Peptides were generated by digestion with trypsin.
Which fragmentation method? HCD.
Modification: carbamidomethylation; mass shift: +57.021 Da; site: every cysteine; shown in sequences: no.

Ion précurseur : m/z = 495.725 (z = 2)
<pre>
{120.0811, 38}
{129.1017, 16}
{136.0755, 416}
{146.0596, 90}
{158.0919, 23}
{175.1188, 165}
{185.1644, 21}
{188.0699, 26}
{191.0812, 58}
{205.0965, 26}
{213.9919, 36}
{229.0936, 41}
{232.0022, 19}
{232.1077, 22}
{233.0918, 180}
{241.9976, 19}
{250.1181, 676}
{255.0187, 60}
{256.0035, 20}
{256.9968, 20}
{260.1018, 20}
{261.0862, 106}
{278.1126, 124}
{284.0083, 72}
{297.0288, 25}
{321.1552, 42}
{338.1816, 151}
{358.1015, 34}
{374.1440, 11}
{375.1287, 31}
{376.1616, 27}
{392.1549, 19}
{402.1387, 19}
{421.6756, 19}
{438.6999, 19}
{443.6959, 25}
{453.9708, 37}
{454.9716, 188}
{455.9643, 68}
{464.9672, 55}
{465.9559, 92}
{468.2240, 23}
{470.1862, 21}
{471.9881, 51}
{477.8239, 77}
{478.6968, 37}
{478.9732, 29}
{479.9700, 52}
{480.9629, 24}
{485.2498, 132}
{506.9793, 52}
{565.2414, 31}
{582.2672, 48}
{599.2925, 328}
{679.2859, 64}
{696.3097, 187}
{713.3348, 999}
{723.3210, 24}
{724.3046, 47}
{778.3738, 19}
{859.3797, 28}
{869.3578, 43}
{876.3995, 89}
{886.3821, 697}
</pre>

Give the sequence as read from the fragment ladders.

From precursor m/z 495.725 and charge 2+, the neutral mass comes to 989.435 Da.

The y ladder begins at 19.018 (water plus a proton) and is read from the C-terminus:
y1 175.1188: +156.1010 = R
y2 338.1816: +163.0628 = Y
y3 485.2498: +147.0682 = F
y4 599.2925: +114.0427 = N
y5 713.3348: +114.0423 = N
y6 876.3995: +163.0647 = Y
From the end of the y ladder to the whole peptide (MH+): 114.04 = N

b series (read from the N-terminus; start 1.007, a proton):
b2 278.1126: +277.1053 = tentatively N + Y, order unknown
b3 392.1549: +114.0423 = N

Match: NYNNFYR, calculated mass 989.436 Da.

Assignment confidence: high
Annotated peaks: 120.0811 is immonium F, 136.0755 is immonium Y, 158.0919 is y1-NH3, 175.1188 is y1, 229.0936 is internal-NN, 250.1181 is a2, 260.1018 is b2-H2O, 261.0862 is b2-NH3, 278.1126 is b2, 321.1552 is y2-NH3, 338.1816 is y2, 374.1440 is b3-H2O, 375.1287 is b3-NH3, 376.1616 is internal-NNF, 392.1549 is b3, 438.6999 is y6 2+, 468.2240 is y3-NH3, 485.2498 is y3, 582.2672 is y4-NH3, 599.2925 is y4, 696.3097 is y5-NH3, 713.3348 is y5, 859.3797 is y6-NH3, 876.3995 is y6